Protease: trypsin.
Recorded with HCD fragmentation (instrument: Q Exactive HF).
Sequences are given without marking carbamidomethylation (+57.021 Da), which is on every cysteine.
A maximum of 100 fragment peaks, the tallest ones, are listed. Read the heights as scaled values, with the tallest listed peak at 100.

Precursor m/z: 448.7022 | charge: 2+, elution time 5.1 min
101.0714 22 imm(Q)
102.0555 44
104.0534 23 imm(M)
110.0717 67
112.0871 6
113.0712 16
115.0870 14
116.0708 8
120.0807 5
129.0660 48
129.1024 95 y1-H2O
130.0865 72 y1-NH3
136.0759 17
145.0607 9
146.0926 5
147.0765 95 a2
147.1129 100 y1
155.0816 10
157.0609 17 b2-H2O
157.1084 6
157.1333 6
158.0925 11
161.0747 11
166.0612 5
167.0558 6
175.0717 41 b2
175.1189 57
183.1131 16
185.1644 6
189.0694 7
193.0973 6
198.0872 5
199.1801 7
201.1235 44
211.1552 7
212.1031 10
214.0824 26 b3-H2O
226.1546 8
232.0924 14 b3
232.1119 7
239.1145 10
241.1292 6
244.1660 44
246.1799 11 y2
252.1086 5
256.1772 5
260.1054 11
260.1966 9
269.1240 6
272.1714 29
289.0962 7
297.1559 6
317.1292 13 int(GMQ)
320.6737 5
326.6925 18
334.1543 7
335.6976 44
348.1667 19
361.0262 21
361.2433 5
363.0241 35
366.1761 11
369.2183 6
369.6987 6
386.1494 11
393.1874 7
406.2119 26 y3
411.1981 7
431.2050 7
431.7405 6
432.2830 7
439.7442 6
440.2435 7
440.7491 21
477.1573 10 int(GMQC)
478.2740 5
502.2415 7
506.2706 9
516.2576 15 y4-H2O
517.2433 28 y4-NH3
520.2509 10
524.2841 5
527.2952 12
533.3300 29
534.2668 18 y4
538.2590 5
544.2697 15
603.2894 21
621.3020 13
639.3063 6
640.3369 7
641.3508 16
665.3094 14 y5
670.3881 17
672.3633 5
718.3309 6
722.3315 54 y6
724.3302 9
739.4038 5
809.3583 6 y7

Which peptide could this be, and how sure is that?
SSGMQCVK (confidence 99%)

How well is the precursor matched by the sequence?
From the calculated m/z, 448.7019, an error of +0.8 ppm follows.

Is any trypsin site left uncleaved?
It has none.